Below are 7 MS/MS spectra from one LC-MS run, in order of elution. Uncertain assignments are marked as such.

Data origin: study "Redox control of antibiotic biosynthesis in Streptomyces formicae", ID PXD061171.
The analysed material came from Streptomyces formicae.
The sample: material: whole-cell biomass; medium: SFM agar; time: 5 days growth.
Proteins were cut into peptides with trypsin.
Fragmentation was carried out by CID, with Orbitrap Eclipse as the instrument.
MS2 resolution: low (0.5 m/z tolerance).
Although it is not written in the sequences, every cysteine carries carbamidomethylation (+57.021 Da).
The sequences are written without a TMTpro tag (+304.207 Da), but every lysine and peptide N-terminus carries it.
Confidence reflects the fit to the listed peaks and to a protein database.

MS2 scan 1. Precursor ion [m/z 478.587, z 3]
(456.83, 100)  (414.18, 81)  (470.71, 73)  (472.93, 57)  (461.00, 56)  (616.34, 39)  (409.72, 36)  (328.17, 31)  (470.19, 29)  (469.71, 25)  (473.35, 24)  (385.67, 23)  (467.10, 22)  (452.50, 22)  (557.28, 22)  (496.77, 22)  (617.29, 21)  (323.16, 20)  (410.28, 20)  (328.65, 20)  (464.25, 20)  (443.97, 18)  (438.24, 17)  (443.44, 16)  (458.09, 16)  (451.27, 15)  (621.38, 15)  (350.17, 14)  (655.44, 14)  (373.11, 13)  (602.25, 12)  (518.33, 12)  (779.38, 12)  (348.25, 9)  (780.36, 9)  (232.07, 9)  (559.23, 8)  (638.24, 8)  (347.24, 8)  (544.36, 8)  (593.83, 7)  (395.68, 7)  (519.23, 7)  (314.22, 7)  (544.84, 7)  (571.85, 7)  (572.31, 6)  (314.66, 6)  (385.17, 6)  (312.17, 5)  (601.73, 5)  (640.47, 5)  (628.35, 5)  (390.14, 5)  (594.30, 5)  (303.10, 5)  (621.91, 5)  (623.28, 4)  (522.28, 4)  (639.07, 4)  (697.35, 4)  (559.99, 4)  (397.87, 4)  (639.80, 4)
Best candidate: VNHYGPDATR - 0.80; alternatively anything else - 0.20
Fragment ions:
472.93: prec-H2O 3+
616.34: y(6)
409.72: b(4) 2+
328.17: b(3) 2+
438.24: b(5) 2+
621.38: b(9)-H2O 2+
655.44: b(3)
518.33: b(2)
779.38: y(7)
559.23: y(5)
347.24: y(3)
544.36: b(7) 2+

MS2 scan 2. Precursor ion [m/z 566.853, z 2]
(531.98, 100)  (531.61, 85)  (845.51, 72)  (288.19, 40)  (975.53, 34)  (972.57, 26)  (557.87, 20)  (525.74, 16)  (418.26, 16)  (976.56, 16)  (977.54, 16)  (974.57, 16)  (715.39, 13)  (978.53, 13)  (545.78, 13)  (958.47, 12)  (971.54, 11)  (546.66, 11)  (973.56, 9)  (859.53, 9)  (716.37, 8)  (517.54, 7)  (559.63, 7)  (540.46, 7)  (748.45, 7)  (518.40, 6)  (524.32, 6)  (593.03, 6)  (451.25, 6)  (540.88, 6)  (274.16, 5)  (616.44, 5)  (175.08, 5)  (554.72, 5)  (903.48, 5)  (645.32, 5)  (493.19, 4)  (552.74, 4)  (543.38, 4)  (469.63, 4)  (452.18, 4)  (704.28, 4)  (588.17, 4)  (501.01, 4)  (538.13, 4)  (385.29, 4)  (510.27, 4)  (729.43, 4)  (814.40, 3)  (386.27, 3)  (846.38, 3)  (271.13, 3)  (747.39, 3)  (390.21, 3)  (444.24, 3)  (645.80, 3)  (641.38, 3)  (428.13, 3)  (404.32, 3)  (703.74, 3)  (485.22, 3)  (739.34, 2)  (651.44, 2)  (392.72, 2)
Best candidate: IVGAAELR - 0.95
Monoisotopic mass: 1131.6936 Da | Intensity explained: 27% | Order not fixed by the main ion series: G3-A4, A5-E6
Fragment ions:
845.51: b(6)
288.19: y(2)
557.87: prec-H2O 2+
418.26: b(1)
715.39: y(7)
958.47: b(7)
517.54: b(2)
616.44: y(6)
175.08: y(1)
645.32: b(4)
846.38: b(6) M+1
390.21: a(1)

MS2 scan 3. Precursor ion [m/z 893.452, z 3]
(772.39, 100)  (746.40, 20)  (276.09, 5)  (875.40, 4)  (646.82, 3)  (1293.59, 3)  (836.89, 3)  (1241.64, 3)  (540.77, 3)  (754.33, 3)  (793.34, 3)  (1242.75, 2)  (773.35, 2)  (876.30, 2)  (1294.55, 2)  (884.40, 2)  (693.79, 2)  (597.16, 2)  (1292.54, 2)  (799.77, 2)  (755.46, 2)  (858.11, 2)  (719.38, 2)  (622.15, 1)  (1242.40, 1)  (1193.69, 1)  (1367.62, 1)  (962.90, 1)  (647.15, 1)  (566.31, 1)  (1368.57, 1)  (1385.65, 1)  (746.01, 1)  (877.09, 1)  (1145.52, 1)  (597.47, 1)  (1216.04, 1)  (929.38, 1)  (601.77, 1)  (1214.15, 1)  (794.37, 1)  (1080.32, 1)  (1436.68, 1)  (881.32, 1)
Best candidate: no confident match

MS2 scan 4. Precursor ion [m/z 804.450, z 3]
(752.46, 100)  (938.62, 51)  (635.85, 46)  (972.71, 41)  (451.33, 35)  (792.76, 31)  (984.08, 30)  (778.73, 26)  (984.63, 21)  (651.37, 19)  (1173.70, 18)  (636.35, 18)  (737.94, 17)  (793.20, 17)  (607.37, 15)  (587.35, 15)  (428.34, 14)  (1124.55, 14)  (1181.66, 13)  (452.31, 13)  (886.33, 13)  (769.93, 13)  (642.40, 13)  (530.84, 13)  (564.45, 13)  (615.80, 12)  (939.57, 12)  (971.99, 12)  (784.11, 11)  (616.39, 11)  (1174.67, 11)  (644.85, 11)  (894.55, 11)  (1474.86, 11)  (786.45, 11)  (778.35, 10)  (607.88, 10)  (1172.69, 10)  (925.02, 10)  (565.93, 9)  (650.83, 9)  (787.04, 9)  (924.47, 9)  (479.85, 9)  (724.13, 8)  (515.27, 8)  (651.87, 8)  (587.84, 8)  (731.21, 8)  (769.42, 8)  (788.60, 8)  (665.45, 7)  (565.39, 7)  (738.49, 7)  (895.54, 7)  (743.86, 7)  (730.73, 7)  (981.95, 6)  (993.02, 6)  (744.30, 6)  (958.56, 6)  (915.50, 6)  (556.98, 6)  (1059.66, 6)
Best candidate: unidentified

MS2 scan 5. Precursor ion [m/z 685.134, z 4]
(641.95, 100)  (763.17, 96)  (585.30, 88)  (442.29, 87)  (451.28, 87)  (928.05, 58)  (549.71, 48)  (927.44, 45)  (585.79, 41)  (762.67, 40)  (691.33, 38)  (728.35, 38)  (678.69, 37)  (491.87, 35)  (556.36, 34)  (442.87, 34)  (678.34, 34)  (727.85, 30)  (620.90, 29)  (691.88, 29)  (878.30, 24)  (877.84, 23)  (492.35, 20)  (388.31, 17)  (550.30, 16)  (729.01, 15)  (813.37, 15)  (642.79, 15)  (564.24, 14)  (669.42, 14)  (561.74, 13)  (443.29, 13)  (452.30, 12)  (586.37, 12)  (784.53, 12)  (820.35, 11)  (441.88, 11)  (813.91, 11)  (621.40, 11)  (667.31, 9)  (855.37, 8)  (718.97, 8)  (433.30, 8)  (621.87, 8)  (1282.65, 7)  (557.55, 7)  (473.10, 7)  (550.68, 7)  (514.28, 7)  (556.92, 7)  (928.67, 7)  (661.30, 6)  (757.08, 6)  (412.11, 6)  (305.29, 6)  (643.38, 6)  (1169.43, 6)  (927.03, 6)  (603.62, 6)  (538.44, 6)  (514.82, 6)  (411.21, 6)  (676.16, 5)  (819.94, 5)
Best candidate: no reliable match

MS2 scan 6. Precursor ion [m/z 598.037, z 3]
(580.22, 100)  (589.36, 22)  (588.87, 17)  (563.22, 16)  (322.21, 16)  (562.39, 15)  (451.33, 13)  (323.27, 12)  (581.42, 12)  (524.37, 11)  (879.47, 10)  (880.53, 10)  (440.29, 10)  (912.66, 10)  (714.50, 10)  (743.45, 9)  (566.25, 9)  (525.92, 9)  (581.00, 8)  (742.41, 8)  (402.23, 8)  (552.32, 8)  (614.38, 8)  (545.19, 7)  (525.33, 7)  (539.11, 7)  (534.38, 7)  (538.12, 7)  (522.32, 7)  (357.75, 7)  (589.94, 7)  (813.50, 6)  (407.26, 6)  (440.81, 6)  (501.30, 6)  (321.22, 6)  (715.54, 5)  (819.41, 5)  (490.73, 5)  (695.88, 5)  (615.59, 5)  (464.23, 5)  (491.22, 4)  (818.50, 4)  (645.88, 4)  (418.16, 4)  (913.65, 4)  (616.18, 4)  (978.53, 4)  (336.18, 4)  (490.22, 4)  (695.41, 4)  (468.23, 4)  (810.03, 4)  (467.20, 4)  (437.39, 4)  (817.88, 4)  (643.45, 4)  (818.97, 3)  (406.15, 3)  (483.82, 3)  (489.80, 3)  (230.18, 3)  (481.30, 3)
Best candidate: no confident match

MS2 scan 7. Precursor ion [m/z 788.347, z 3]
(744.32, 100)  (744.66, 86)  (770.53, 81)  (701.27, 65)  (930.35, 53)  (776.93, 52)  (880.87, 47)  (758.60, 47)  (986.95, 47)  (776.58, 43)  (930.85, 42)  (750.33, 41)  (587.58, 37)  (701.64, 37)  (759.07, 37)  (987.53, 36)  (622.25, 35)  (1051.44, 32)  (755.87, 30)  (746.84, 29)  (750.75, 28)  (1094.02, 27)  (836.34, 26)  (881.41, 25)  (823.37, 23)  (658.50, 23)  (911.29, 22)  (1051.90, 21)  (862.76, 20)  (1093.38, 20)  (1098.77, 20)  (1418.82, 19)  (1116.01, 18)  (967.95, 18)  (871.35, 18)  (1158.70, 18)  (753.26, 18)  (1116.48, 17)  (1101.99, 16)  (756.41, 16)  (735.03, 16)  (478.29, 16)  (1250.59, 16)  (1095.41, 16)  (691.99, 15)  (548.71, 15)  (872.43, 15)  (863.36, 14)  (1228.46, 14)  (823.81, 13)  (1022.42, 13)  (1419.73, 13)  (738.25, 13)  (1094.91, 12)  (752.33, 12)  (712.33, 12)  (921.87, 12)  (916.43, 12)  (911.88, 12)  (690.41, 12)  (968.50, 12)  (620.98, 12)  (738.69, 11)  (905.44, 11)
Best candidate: no peptide assigned